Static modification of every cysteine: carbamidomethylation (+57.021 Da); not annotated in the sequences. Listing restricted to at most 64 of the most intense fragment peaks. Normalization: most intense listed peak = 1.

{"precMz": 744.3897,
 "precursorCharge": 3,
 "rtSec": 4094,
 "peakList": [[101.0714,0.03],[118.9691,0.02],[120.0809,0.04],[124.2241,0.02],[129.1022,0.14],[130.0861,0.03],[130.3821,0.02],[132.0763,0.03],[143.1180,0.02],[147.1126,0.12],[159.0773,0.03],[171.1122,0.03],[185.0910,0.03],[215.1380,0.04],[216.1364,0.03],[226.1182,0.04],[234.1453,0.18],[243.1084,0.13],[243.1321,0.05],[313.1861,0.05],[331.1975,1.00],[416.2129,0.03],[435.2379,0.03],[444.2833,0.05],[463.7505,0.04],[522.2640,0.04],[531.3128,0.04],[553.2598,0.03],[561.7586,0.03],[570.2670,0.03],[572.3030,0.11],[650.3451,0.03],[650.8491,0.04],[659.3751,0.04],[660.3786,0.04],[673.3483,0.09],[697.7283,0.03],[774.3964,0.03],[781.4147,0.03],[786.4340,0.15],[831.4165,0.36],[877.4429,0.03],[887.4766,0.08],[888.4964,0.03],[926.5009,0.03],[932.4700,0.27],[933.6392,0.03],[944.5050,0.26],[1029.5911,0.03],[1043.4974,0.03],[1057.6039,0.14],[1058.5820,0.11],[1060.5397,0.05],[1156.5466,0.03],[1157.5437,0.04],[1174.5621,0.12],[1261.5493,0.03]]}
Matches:
#1 KATDGVTLTGINQTGDQSLPSK - secure
Modified residues: none; Formula: C93H159N27O36; Monoisotopic mass: 2230.1441 Da; Source protein: Protein kinase C and casein kinase substrate in neurons protein 2 (PACSIN2, Q9UNF0); Stretches of unproven order: K1-D4, G5-V6
Identified fragments:
imm Q: 101.0714
y1-H2O: 129.1022
y1-NH3: 130.0861
int(GI-CO): 143.1180
y1: 147.1126
int(TG): 159.0773
int(GI): 171.1122
int(PS): 185.0910
int(TL): 215.1380
y2-H2O: 216.1364
y2: 234.1453
int(NQ): 243.1084
y3-H2O: 313.1861
y3: 331.1975
b4: 416.2129
b9-H2O 2+: 435.2379
y4: 444.2833
b10-H2O 2+: 463.7505
y10-NH3 2+: 522.2640
y5: 531.3128
b6: 572.3030
b13 2+: 650.3451
b13 2+ 13C: 650.8491
y6: 659.3751
b7: 673.3483
y7: 774.3964
b8: 786.4340
y8: 831.4165
b9: 887.4766
b10-H2O: 926.5009
y9: 932.4700
b10: 944.5050
a11: 1029.5911
y10-NH3: 1043.4974
b11: 1057.6039
y10: 1060.5397
y11-H2O: 1156.5466
y11-NH3: 1157.5437
y11: 1174.5621

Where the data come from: Biological source: Homo sapiens. Sample conditions: method: Q Exactive, LC-MS/MS. enzyme=trypsin. Fragmentation used: HCD.